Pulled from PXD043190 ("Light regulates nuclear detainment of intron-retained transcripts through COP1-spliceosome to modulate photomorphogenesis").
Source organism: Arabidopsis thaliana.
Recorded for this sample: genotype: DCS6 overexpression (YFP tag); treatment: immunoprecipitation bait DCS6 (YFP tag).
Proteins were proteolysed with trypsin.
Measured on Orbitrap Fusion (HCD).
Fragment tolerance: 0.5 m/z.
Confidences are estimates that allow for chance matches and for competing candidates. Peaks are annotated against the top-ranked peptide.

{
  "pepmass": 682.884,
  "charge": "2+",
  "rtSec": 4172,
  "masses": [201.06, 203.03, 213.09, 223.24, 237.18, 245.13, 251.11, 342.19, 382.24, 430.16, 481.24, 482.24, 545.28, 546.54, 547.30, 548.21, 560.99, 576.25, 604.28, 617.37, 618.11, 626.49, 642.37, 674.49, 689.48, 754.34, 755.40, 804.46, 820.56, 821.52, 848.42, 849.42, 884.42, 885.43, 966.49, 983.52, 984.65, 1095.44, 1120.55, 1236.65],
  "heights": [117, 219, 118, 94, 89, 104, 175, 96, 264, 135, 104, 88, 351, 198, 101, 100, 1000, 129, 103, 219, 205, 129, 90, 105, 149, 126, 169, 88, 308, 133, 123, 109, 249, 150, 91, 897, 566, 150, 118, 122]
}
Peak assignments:
y2 +LL	245.13
y3 +H	382.24
y4 +V	481.24
y7 +PLE	820.56
y11	1236.65
b4	430.16
b5 +D	545.28
b6 +P	642.37
b7 +L	755.40
b8 +E	884.42
b9 +V	983.52
b10 +H	1120.55
b10 2+	560.99
b11 2+ +L	617.37
b9-NH3	966.49
y7 M+1	821.52
b8 M+1	885.43
b9 M+1	984.65
Ranked matches:
- KGMLDPLEVHLL	confident
Mods: none; Share of listed intensity explained: 64%; Observed mass: 1363.753 Da; Residues whose order the peaks leave open: G2-L4